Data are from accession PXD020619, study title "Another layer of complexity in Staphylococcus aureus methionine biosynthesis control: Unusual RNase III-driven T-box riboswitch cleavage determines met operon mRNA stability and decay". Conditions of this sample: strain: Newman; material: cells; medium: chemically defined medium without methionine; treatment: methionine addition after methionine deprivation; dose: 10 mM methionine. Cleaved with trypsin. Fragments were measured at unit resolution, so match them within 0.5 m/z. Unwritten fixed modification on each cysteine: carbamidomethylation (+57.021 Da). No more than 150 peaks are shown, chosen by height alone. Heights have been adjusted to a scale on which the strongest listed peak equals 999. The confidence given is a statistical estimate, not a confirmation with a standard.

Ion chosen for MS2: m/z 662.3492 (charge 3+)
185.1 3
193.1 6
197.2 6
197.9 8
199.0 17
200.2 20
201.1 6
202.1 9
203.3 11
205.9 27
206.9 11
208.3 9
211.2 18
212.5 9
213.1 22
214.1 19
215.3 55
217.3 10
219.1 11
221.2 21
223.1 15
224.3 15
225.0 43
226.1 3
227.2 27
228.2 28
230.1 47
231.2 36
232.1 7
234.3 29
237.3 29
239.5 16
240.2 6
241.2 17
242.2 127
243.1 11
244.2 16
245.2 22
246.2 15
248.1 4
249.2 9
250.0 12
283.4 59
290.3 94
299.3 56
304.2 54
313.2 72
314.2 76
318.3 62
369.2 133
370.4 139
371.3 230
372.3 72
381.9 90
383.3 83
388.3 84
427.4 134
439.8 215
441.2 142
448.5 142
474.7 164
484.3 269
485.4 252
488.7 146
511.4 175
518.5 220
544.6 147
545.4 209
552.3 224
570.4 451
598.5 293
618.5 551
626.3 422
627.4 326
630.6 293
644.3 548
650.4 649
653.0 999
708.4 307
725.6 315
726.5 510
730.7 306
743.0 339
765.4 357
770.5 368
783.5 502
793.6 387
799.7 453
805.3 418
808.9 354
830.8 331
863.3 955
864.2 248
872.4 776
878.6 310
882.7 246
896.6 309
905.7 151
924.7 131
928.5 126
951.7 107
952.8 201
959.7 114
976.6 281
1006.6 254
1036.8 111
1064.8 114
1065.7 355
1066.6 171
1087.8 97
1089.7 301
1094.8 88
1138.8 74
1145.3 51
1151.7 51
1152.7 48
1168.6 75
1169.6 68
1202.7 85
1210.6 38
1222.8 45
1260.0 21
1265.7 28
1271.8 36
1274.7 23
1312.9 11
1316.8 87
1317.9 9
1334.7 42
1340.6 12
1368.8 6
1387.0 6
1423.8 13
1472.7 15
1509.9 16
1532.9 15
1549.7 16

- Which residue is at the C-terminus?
  The residue is arginine (R).

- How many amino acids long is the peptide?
  It has 18 residues.

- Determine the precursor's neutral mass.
  Neutral mass = 3 × (m/z − 1.00728) = 1984.026 Da.

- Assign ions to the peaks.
  369.2 -> y3 +PSR[+10.0083], 726.5 -> y7, 783.5 -> y8 +G, 896.6 -> y9 +L, 872.4 -> y16^2+, 242.2 -> b2 +LQ, 370.4 -> b3 +Q, 976.6 -> b8, 1089.7 -> b9 +I, 545.4 -> b9^2+, 1202.7 -> b10 +L, 630.6 -> b11^2+ +G, 1316.8 -> b12 +G, 765.4 -> b14^2+ +VN, 570.4 -> b5 or y5, 708.4 -> y13^2+ or b13^2+, 808.9 -> y15^2+ or b15^2+, 1317.9 -> b12 isotope

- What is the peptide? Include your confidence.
  LQQLSNEYILGGVNSPSR[+10.0083] - 0.99